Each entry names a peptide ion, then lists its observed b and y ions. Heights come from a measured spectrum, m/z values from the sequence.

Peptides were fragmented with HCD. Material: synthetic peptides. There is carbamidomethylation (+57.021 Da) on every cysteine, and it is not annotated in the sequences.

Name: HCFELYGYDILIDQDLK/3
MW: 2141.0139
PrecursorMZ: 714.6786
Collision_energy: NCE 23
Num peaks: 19
147.113 73 y1
260.197 55 y2
422.742 72 y7++
503.282 68 y4
593.237 92 b9++
618.309 541 y5
649.779 277 b10++
687.292 234 b5
706.321 229 b11++
731.393 999 y6
844.477 799 y7
850.355 299 b6
907.377 265 b7
957.562 69 y8
1070.440 92 b8
1072.589 189 y9
1185.467 675 b9
1298.551 232 b10
1411.635 82 b11

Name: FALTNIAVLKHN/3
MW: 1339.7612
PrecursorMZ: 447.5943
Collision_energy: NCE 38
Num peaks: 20
133.061 32 y1
219.113 374 b2
270.120 999 y2
305.687 20 y5++
332.197 54 b3
341.206 33 y6++
397.748 24 y7++
398.215 290 y3
433.245 28 b4
454.769 25 y8++
505.293 47 y9++
511.299 260 y4
547.287 60 b5
561.835 12 y10++
610.367 202 y5
660.372 17 b6
681.404 359 y6
794.488 73 y7
908.531 55 y8
1009.579 21 y9

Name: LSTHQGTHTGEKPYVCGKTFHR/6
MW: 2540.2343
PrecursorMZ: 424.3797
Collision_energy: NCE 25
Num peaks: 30
156.593 85 y2++
175.119 502 y1
201.123 160 b2
220.119 95 b4++
230.127 70 y3++
280.651 386 y4++
288.144 56 b8+++
302.485 51 y7+++
312.178 417 y2
373.209 105 y6++
422.213 875 y10+++
453.224 838 y7++
459.246 621 y3
464.912 77 y11+++
502.758 464 y8++
513.251 164 b14+++
526.933 500 y13+++
546.274 103 b15+++
560.294 569 y4
560.616 999 y14+++
575.268 110 b11++
584.290 502 y9++
606.302 110 y15+++
624.310 152 b6
632.816 804 y10++
658.992 77 y17+++
696.864 99 y11++
745.410 95 y6
789.896 58 y13++
905.441 76 y7

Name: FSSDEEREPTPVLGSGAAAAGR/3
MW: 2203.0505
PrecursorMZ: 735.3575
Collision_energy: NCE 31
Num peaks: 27
175.119 142 y1
235.108 115 b2
303.178 48 y3
330.675 38 y8++
374.215 71 y4
445.252 145 y5
513.788 189 y12++
516.289 74 y6
573.310 275 y7
589.752 53 b10++
638.278 65 b11++
660.342 488 y8
677.360 109 y15++
687.812 95 b12++
717.364 999 y9
744.354 50 b13++
819.932 61 y17++
830.448 508 y10
880.410 707 b17++
884.453 52 y18++
929.516 64 y11
980.396 87 b8
985.482 174 y20++
1015.477 97 b21++
1026.569 147 y12
1178.496 278 b10
1374.617 100 b12

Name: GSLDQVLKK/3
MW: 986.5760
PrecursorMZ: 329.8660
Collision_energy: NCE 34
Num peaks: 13
145.061 307 b2
147.113 915 y1
194.650 24 y3++
258.145 36 b3
275.208 999 y2
308.213 43 y5++
365.727 277 y6++
373.172 54 b4
388.292 670 y3
422.269 112 y7++
487.360 535 y4
615.419 178 y5
730.446 435 y6

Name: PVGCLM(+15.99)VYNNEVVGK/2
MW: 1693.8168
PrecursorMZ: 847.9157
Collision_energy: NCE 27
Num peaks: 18
147.113 358 y1
197.128 410 b2
204.134 999 y2
254.150 240 b3
303.203 728 y3
402.271 264 y4
414.181 318 b4
527.265 319 b5
641.329 146 y11++
674.300 180 b6
759.400 338 y7
773.368 456 b7
922.463 678 y8
936.432 203 b8
1021.531 409 y9
1050.475 222 b9
1168.567 351 y10
1498.703 332 y13

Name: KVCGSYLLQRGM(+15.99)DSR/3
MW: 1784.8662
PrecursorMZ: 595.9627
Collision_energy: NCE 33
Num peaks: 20
175.119 106 y1
228.171 68 b2
262.151 999 y2
377.178 16 y3
388.201 19 b3
433.201 10 y7++
489.743 13 y8++
532.255 12 b5
546.285 11 y9++
581.235 24 y5
603.327 5 b10++
627.817 9 y10++
671.333 21 y11++
695.318 25 b6
699.843 96 y12++
705.355 6 b12++
762.869 76 b13++
779.859 340 y13++
808.402 21 b7
829.393 165 y14++

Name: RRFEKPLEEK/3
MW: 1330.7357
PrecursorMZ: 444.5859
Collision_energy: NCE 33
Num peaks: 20
147.113 289 y1
157.108 22 b2++
230.643 10 b3++
276.155 188 y2
295.164 102 b4++
308.171 37 y5++
313.210 19 b2
359.211 209 b5++
405.198 26 y3
407.738 67 b6++
460.278 25 b3
464.280 277 b7++
518.282 29 y4
528.801 999 b8++
589.320 102 b4
593.322 556 b9++
615.335 91 y5
717.415 43 b5
743.430 16 y6
814.468 12 b6

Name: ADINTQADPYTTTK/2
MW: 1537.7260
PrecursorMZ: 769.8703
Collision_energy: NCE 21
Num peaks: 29
147.113 64 y1
187.071 32 b2
248.160 131 y2
300.155 193 b3
349.208 235 y3
414.198 326 b4
450.256 179 y4
512.751 19 y9++
515.246 441 b5
563.275 67 y10++
613.319 27 y5
620.296 317 y11++
643.305 399 b6
676.838 446 y12++
710.372 805 y6
714.342 296 b7
734.352 21 y13++
825.399 707 y7
829.369 327 b8
896.436 999 y8
926.421 7 b9
1024.495 559 y9
1089.485 59 b10
1125.542 474 y10
1190.532 65 b11
1239.585 276 y11
1291.580 29 b12
1352.669 9 y12
1392.628 23 b13

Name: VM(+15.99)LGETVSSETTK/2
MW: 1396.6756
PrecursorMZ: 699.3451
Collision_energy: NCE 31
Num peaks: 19
147.113 81 y1
247.111 716 b2
248.160 62 y2
349.208 103 y3
360.195 121 b3
417.217 40 b4
478.251 66 y4
546.259 27 b5
565.283 130 y5
647.307 24 b6
649.811 36 y12++
652.315 346 y6
746.375 19 b7
751.383 169 y7
852.431 314 y8
981.474 147 y9
1038.495 730 y10
1150.530 12 b11
1151.579 999 y11

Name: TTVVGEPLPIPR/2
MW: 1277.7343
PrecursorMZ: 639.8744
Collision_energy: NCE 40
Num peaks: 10
175.119 420 y1
203.103 317 b2
272.172 270 y2
302.171 117 b3
482.309 281 y4
692.445 999 y6
821.488 93 y7
878.509 702 y8
977.578 400 y9
1076.646 116 y10

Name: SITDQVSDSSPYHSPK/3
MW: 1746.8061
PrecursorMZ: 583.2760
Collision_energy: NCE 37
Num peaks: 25
147.113 163 y1
201.123 747 b2
244.166 436 y2
302.171 84 b3
316.164 15 y5++
331.198 528 y3
364.690 227 y6++
408.206 66 y7++
451.722 76 y8++
468.257 267 y4
509.235 63 y9++
545.257 34 b5
552.751 181 y10++
602.286 84 y11++
631.320 98 y5
666.315 17 y12++
723.828 35 y13++
728.373 701 y6
815.405 226 y7
846.384 19 b8
902.437 351 y8
1017.464 256 y9
1104.496 999 y10
1203.564 298 y11
1331.623 18 y12